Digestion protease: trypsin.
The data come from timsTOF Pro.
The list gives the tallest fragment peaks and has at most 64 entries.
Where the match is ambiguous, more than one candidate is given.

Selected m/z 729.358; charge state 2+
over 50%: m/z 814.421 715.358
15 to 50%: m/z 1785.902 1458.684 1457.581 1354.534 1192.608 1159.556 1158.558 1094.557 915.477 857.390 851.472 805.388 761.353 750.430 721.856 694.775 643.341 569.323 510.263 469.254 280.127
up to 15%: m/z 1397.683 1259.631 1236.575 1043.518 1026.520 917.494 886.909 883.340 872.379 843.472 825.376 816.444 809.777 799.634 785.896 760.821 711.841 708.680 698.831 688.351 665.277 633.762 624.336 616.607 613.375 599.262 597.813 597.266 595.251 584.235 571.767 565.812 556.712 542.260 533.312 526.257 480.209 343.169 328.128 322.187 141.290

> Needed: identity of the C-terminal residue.
The residue is arginine (R).

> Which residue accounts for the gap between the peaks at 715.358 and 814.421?
Between the peaks lies a gap of 99.063, matching valine (V), for which the residue mass is 99.068.

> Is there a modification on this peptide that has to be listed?
The answer is yes: oxidation on M8.

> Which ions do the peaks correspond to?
{"322.187": "y2", "469.254": "y3", "715.358": "y5", "814.421": "y6", "915.477": "y7", "1158.558": "y9", "750.430": "y6-CH4SO", "851.472": "y7-CH4SO", "1094.557": "y9-CH4SO", "872.379": "b8-H2O"}

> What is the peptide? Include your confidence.
AEVDQTVM(ox)VFFR
Estimated confidence: 99%

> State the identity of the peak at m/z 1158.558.
The ion at m/z 1158.558 is y9, corresponding to the last 9 residues (DQTVMVFFR), charge 1+.